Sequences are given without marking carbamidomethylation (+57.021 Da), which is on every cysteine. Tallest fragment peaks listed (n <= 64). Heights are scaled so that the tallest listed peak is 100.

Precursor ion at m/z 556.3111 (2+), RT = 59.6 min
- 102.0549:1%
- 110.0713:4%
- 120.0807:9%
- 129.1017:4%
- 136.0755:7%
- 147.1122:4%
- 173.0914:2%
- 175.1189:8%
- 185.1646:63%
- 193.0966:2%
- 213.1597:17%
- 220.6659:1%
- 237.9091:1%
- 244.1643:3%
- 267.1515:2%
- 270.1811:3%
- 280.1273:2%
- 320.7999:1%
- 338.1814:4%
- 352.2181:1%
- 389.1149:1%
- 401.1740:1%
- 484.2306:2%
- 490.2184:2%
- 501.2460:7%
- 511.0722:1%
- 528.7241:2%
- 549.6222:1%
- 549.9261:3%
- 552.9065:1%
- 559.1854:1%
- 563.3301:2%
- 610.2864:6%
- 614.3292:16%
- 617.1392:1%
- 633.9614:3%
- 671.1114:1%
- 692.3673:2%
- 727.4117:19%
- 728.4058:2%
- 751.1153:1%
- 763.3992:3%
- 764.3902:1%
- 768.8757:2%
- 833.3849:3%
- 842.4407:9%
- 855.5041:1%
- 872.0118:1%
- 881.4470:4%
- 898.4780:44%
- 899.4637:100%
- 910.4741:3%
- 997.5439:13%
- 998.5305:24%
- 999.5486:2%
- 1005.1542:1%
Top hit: IVGN[+0.9840]LLYYR
Conf.: confident, 99%
Precursor error: +0.3 ppm
Measured neutral mass: 1110.608 Da
Peak identities:
899.4637 y7+
185.1646 a2+
998.5305 y8+
727.4117 y5+
213.1597 b2+
614.3292 y4+
842.4407 y6+
175.1189 y1+
136.0755 Y immonium
501.2460 y3+
338.1814 y2+
270.1811 b3+

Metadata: The sample originates from Homo sapiens. Proteins were proteolysed with trypsin. The spectra were recorded with HCD fragmentation.